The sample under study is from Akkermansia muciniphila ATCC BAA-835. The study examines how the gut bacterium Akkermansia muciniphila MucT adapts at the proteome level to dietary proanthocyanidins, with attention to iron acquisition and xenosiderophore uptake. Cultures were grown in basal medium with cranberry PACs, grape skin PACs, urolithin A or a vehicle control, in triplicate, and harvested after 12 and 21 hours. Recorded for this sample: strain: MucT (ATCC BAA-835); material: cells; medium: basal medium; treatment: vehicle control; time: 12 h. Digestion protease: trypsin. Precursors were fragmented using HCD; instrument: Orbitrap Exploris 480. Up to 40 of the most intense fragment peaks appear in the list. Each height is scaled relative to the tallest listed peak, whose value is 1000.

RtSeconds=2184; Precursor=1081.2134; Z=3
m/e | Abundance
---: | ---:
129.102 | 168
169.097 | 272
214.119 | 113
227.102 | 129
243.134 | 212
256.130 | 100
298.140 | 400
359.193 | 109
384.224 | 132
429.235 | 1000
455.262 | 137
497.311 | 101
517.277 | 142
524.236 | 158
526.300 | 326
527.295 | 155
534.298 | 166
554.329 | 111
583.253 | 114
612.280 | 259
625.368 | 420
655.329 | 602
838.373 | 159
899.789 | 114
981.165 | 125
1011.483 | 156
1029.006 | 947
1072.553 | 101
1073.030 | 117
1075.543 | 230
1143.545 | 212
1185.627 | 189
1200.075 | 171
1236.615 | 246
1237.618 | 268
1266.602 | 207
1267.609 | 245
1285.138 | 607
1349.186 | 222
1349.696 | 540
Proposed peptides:
1) TTVGWKGLINDPFMNHTFDINRGLHMAR: 0.90
Explained intensity: 35% | Source protein: Phospho-2-dehydro-3-deoxyheptonate aldolase (Amuc_0744, B2UQ45) | Position in protein: 101-128 | Order not shown by the fragments: T1-G4, G7-L8, N10-D11, P12-D19, I20-R28
Labelled peaks:
y17²⁺: 1029.01
y22²⁺: 1285.14
y23²⁺ iso1: 1349.70
parent-NH3³⁺: 1075.54
y23²⁺: 1349.19
y19²⁺: 1143.55
b11: 1185.63
y20²⁺: 1200.08
y9²⁺: 534.30
b10-NH3²⁺: 527.30
b4: 359.19
Likely also present: AAALQAVPAEKTPVSPAEEIPASPAGMPEPAEL, charge 3, m/z 1080.56; its peaks: b3 214.12, y4 429.24, b5 455.26, b6 526.30, b7 625.37, y6 655.33, y10 1011.48, y13 1266.60